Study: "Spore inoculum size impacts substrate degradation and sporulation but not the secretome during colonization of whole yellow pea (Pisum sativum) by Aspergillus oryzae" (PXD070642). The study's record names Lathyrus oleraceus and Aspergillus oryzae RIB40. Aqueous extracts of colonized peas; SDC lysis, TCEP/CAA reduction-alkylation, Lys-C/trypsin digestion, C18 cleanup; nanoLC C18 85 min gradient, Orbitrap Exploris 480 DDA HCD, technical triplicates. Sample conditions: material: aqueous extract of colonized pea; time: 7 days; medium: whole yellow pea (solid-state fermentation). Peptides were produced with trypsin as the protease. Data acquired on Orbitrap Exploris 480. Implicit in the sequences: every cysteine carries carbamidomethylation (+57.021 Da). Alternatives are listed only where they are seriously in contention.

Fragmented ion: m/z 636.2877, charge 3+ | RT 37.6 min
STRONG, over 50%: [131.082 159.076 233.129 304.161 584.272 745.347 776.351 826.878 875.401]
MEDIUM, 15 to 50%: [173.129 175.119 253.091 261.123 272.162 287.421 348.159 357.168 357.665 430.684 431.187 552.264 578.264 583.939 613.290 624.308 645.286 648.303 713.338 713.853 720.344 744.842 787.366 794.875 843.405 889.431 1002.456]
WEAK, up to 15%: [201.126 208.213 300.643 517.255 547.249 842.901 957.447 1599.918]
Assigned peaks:
175.119  y1 +R
304.161  y2 +E
547.249  y4 +QD
648.303  y5 +T
776.351  y7 +GA
889.431  y8 +L
159.076  b2 +GT
744.842  b14++
131.082  a2
Peptide call: GTPYSLHDM[Oxidation]LGATQDER
Confidence: high
Elemental formula: C79H123N23O30S
Calculated monoisotopic mass: 1905.8527 Da
Error: -6.0 ppm
Intensity explained: 32%
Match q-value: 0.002
Source protein: DNA, SC102 (AO090102000327, Q2UAM5)
Protein's organism: Aspergillus oryzae
Residues whose order the peaks leave open: G1-T2, P3-M9, G11-A12